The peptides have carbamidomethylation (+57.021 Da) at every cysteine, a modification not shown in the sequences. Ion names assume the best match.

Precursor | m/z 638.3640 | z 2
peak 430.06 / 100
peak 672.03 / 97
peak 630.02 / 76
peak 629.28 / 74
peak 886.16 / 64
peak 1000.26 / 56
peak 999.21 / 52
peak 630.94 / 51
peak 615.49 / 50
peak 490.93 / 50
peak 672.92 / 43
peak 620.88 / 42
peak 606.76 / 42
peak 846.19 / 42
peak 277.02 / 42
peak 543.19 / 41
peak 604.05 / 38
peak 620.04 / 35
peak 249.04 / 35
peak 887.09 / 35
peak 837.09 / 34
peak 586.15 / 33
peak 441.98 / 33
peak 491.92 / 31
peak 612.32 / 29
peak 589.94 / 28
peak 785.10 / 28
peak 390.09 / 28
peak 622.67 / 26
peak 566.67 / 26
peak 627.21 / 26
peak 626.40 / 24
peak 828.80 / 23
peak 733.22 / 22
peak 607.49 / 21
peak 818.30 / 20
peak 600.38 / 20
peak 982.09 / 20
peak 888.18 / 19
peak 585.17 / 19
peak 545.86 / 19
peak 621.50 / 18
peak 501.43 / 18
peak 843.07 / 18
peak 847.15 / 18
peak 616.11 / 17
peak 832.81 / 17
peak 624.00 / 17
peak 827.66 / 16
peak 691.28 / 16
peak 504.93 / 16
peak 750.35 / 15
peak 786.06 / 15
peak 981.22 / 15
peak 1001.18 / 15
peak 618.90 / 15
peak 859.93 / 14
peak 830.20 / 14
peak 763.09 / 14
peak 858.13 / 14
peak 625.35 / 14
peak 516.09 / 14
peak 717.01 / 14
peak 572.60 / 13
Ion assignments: y4 (430.06), y5 (543.19), y6 (672.03), y7 (785.10), y8 (886.16), y9 (999.21), b2 (277.02), b3 (390.09), b4 (490.93), b5 (604.05), b6 (733.22), b7 (846.19), a2 (249.04), prec-18^2 (629.28), y6 iso1 (672.92), y7 iso1 (786.06), b7 iso1 (847.15), y8 iso1 (887.09)
Proposed peptides:
  IYLTIELPDAK: 50%
  IYITIELPDAK: 50%
The sequence fits with Ile and with Leu.
Measured neutral mass: 1274.713 Da

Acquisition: Protease for the digest: trypsin. The spectra were recorded with CID fragmentation. The fragment scans are low resolution (about ±0.5 m/z).